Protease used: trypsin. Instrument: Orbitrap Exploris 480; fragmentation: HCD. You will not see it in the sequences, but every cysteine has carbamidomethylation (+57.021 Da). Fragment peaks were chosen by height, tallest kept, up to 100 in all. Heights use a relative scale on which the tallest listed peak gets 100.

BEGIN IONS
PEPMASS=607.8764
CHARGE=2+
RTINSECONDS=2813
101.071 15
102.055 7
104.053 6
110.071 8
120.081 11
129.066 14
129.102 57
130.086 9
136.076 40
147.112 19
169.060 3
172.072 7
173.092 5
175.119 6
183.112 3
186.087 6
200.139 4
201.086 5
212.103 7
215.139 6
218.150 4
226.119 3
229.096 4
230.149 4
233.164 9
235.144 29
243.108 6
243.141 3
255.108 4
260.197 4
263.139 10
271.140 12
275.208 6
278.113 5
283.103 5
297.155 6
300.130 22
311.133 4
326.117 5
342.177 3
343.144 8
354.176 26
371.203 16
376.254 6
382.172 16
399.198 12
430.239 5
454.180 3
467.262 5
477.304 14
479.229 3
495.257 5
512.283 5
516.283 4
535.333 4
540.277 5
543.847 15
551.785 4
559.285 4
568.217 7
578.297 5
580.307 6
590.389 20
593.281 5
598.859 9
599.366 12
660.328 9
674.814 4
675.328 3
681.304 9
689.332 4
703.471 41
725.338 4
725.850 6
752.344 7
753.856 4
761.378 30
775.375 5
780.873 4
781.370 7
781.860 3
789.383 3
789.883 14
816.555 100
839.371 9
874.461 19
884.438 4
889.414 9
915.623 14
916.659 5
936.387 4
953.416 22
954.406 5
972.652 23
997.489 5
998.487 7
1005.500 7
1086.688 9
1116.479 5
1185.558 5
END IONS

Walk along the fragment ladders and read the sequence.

The neutral mass calculated from the precursor m/z 607.8764 and charge 2+ is 1213.738 Da.

Take water plus a proton (19.018) as the start and read the y series from the C-terminus:
y1 147.112: +128.094 = K
y2 275.208: +128.096 = K
y3 376.254: +101.046 = T
y4 477.304: +101.050 = T
y5 590.389: +113.085 = L/I
y6 703.471: +113.082 = L/I
y7 816.555: +113.084 = L/I
y8 915.623: +99.068 = V
y9 972.652: +57.029 = G
y10 1086.688: +114.036 = N
Interval from the last y ion to the full peptide (MH+): 128.06 = a gap that fits Q, or A + G (order open)

The b ladder begins at 1.007 (a proton) and is read from the N-terminus:
b 129.066: +128.059 = a gap that fits Q, or A + G (order open)
b 243.108: +114.042 = N
b 300.130: +57.022 = G
b 399.198: +99.068 = V
b 512.283: +113.085 = L/I

These steps get as far as [128.059 Da]NGVLLLTTKK, leaving the gaps open. Any L could be I.

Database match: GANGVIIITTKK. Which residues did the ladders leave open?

GA accounts for the 128.059 gap (calc. 128.059).
Its calculated mass is 1213.739 Da, and the precursor gives 1213.738.

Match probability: 0.90
Could also be: GANGVILITTKK, probability 0.10
Matched peaks (best match):
101.071 → a2
129.066 → b2
129.102 → y1-H2O
130.086 → y1-NH3
147.112 → y1
243.108 → b3
271.140 → int. NGV
275.208 → y2
283.103 → b4-NH3
300.130 → b4
342.177 → int. ANGV
371.203 → a5
376.254 → y3
382.172 → b5-NH3
399.198 → b5
477.304 → y4
495.257 → b6-NH3
512.283 → b6
535.333 → y10-NH3 2+
543.847 → y10 2+
590.389 → y5
599.366 → parent-NH3 2+
703.471 → y6
816.555 → y7
915.623 → y8
972.652 → y9
1086.688 → y10
Likely also present: VYNSALNM[Oxidation]CK [z=2] - b2 263.139, y3 454.180, y4 568.217, y5 681.304, y6 752.344, y7 839.371, y8 953.416, y9 1116.479